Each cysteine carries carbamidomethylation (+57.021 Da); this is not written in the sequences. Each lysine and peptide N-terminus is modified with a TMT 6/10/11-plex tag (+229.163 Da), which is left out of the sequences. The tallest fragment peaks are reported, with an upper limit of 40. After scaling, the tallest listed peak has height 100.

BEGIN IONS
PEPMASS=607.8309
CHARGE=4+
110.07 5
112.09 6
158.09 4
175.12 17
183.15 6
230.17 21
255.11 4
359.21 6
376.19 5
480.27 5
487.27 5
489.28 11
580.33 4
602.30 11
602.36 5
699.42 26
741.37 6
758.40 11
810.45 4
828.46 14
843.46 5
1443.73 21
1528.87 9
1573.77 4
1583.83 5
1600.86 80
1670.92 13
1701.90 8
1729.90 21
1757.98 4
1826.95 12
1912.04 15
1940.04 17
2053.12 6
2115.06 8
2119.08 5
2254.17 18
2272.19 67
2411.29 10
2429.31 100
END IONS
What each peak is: [(175.12, "y1+ +R"), (376.19, "y3+ +SN"), (489.28, "y4+ +L"), (602.36, "y5+ +I"), (699.42, "y6+ +P"), (828.46, "y7+ +E"), (1670.92, "y12+"), (359.21, "b1+ +E"), (487.27, "b2+ +Q"), (602.30, "b3+ +D"), (758.40, "b4+ +R"), (1600.86, "b9+"), (1729.90, "b10+ +E"), (1826.95, "b11+ +P"), (1940.04, "b12+ +I"), (2053.12, "b13+ +L"), (158.09, "y1-NH3+"), (810.45, "y7-H2O+"), (741.37, "b4-NH3+"), (1583.83, "b9-NH3+"), (1701.90, "a10+"), (1912.04, "a12+"), (843.46, "int PLKCD"), (112.09, "Imm-R-NH3"), (230.17, "cleaved tag")]
Suggested sequence: EQDRPLKCDEPILSNR
Confidence: 99%
Formula: C97[13C]8H176N28[15N]2O33S
Theoretical neutral mass: 2427.2946 Da
Precursor error: -0.0 ppm
Bonds covered: 10 of 15
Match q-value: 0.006
Protein: Phosphatidylethanolamine-binding protein 1 (PEBP1, P30086)
Residues: 126-141
Protein's organism: Homo sapiens

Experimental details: Species: Homo sapiens. Experimental condition: strain: iPSC line with NKX2-1 GFP and SFTPC tdTomato reporters; material: iPSC-derived alveolar epithelial type 2 cells; genotype: doxycycline-inducible KRAS G12D in AAVS1; extract: whole proteome; tmt mix: doxycycline vs vehicle. Protease used: trypsin. The peptides were measured on Q Exactive HF-X. Multiply charged fragments may be listed at their singly charged m/z, since the data were charge-deconvoluted.